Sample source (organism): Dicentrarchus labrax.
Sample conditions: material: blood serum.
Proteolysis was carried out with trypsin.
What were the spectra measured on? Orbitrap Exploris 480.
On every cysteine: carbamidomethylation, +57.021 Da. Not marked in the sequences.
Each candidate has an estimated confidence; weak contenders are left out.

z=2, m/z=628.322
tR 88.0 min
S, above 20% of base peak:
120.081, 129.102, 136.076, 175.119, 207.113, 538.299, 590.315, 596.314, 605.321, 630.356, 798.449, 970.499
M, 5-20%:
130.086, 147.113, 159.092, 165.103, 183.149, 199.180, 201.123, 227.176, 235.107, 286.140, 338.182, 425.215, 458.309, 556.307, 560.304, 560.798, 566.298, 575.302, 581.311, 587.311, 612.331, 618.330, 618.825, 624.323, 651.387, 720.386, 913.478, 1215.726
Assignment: GDIGN(+0.98)FLLSYR
Confidence: almost certain, 99%
Mods: deamidation on N5 | Explained intensity: 39% | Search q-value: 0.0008
Interpreted peaks: 175.119 y1 | 338.182 y2 | 425.215 y3 | 538.299 y4 | 651.387 y5 | 798.449 y6 | 913.478 y7 | 970.499 y8 | 286.140 b3 | 120.081 imm F | 136.076 imm Y